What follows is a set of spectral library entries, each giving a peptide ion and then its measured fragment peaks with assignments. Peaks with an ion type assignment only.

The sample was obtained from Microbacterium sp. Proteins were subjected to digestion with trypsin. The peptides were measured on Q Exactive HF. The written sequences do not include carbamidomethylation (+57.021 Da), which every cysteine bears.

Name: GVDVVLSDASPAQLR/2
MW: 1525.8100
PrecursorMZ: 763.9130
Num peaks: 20
129.102 30 a2
157.097 22 b2
175.119 6 y1
187.109 28 internal-VD-28
199.144 6 internal-VV
215.103 20 internal-VD
272.124 82 b3
288.201 6 y2
314.171 8 internal-VDV
343.198 33 a4
371.192 55 b4
442.266 8 a5
470.263 6 b5
584.351 39 y5
671.386 27 y6
742.422 43 y7
857.446 34 y8
944.478 100 y9
1057.563 100 y10
1156.631 45 y11
P(correct): 0.99

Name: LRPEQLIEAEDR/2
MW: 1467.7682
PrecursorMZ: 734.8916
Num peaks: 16
112.087 4 imm R-17
158.093 6 y1-17
175.119 100 y1
253.166 72 b2-17
270.193 37 b2
273.119 5 y2-17
290.146 55 y2
355.159 9 internal-PEQ
490.224 17 y4
496.290 14 b4
973.495 6 y8
979.557 23 b8
1102.530 7 y9
1179.647 31 b10
1199.587 77 y10
1294.657 41 b11
P(correct): 0.99

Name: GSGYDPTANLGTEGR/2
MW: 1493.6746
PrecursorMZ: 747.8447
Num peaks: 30
127.050 2 b2-18
136.076 40 imm Y
145.061 2 b2
171.113 5 internal-LG
175.120 2 y1
181.097 1 internal-PT-18
184.071 14 b3-18
193.097 16 internal-GY-28
199.108 5 internal-PT
221.092 10 internal-GY
232.140 13 y2
279.097 3 internal-YD
336.119 12 internal-GYD
337.150 17 a4
365.145 4 b4
384.189 2 internal-PTAN
423.149 3 internal-SGYD
452.179 5 a5
462.160 10 b5-18
462.227 2 y4
480.172 6 b5
508.261 2 y10^2
519.252 22 y5
632.336 10 y6
817.417 18 y8
918.466 13 y9
997.509 2 y10-18
998.491 2 y10-17
1015.517 100 y10
1130.541 23 y11
P(correct): 0.99

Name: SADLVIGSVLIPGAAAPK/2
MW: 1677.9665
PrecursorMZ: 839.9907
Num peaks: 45
129.102 7 y1-18
131.082 5 a2
147.113 2 y1
159.077 10 b2
185.165 7 internal-LV-28
187.108 3 internal-SV
201.124 9 internal-DL-28
213.160 11 internal-LV
226.119 9 internal-PGA
226.155 3 y2-18
229.119 9 internal-DL
240.134 3 internal-AAP
244.166 19 y2
274.103 72 b3
282.181 3 internal-SVL-18
297.155 9 internal-PGAA
300.155 4 internal-ADL
300.192 4 internal-SVL
315.202 10 y3
328.187 8 internal-DLV
339.202 6 internal-IPGA
357.213 11 internal-VIGS
359.192 22 a4
368.193 32 internal-PGAAA
369.177 13 b4-18
386.240 6 y4
387.187 50 b4
399.224 3 internal-ADLV
440.252 3 y5-17
458.261 14 a5
468.245 17 b5-18
486.255 32 b5
581.331 3 b6-18
599.343 6 b6
611.351 100 y7
724.435 20 y8
725.387 4 b8-18
743.395 3 b8
824.453 4 b9-18
837.516 32 y9
936.590 9 y10
1023.620 11 y11
1080.642 47 y12
1193.727 37 y13
1292.797 7 y14
P(correct): 0.99

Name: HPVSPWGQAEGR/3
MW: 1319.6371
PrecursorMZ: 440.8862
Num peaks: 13
110.072 100 imm H
112.087 3 imm R-17
158.093 3 y1-17
159.092 13 imm W
175.120 13 y1
186.087 3 internal-GQ
232.141 9 y2
235.119 6 b2
361.187 4 y3
403.212 3 b4-18
421.220 11 b4
432.220 12 y4
617.304 13 y6
P(correct): 0.99

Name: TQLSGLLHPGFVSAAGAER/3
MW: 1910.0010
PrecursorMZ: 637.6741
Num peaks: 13
175.119 27 y1
202.118 5 a2
212.103 6 b2-18
230.114 97 b2
258.145 12 internal-LSG
343.195 4 b3
371.230 11 internal-LSGL
503.264 4 y5
661.328 17 y7
760.392 5 y8
964.483 14 y10
1061.537 100 y11
1198.607 5 y12
P(correct): 0.99